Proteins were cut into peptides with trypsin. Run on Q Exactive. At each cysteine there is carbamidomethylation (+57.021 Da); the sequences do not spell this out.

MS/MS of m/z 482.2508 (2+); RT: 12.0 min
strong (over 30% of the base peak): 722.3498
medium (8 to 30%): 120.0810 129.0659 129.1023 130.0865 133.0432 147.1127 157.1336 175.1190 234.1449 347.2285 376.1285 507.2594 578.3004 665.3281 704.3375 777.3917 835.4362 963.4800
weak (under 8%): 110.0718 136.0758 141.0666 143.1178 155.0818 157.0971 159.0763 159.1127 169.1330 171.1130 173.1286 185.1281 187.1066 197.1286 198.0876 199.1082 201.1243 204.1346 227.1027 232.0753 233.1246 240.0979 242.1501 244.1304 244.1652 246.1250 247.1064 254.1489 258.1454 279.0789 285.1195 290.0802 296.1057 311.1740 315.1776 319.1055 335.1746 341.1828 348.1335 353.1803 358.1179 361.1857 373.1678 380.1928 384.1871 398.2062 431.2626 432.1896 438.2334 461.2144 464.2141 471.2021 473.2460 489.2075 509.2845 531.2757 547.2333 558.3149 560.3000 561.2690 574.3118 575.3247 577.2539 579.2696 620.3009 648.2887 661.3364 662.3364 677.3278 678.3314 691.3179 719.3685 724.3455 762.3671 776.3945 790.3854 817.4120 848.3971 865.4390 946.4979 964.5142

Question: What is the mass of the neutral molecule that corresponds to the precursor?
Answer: Subtract 1.00728 from the m/z and multiply the result by 2: 962.487 Da.

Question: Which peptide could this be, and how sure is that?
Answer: {"GALGSACISK": "99%"}

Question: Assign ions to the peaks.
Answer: 147.1127 = y1, 234.1449 = y2, 347.2285 = y3, 507.2594 = y4, 578.3004 = y5, 665.3281 = y6, 722.3498 = y7, 835.4362 = y8, 129.0659 = b2, 242.1501 = b3, 129.1023 = y1-H2O, 130.0865 = y1-NH3, 561.2690 = y5-NH3, 704.3375 = y7-H2O, 473.2460 = precursor-H2O^2, 141.0666 = int. SA-H2O, 143.1178 = int. LG-CO, 157.1336 = int. AL-CO, 159.0763 = int. SA, 171.1130 = int. LG, 173.1286 = int. IS-CO, 185.1281 = int. AL, 201.1243 = int. IS, 232.0753 = int. AC, 258.1454 = int. LGS, 319.1055 = int. SAC, 376.1285 = int. GSAC, 432.1896 = int. SACI, 133.0432 = immonium C(cam)

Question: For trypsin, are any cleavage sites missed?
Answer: No missed cleavages.

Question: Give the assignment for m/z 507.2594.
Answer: That's y4 at m/z 507.2594, in other words the last 4 residues (CISK), charge 1+.

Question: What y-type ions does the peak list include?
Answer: y1, y2, y3, y4, y5, y6, y7 and y8.

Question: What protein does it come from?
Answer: Dihydropteridine reductase (LOC409160, A0A7M7R5K9), residues 15 to 24 (not unique: other genes encoding it, 1).